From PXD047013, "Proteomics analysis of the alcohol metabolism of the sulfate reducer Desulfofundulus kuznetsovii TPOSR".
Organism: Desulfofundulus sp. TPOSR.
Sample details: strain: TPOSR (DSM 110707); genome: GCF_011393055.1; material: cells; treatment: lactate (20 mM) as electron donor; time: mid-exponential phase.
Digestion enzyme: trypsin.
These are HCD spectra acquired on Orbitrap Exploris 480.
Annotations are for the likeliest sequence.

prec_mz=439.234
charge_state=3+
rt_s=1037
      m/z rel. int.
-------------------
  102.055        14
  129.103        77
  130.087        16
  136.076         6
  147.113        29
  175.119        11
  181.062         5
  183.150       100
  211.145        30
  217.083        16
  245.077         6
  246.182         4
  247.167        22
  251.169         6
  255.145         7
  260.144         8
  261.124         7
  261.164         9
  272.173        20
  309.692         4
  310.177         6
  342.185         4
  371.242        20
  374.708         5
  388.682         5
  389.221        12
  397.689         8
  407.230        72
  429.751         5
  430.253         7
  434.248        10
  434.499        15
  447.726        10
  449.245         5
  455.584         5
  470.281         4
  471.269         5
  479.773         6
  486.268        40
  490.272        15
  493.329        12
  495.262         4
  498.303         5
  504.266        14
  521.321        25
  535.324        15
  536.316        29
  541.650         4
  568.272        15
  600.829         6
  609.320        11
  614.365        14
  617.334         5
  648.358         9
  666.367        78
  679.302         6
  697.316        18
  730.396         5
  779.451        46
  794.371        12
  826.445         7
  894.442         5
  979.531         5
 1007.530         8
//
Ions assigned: 147.113 -> y1 +K | 246.182 -> y2 +V | 479.773 -> y8²⁺ | 536.316 -> y9²⁺ +I | 600.829 -> y10²⁺ +E | 245.077 -> b2 +DE | 129.103 -> y1-H2O | 130.087 -> y1-NH3 | 217.083 -> a2 | 102.055 -> imm(E)
Interpretation: DEIRIDQEAVK
Reliability: 90%
Modifications: none
Formula: C55H94N16O21
Explained intensity: 20%
Neutral mass: 1314.680 Da
Order not shown by the fragments: R4-A9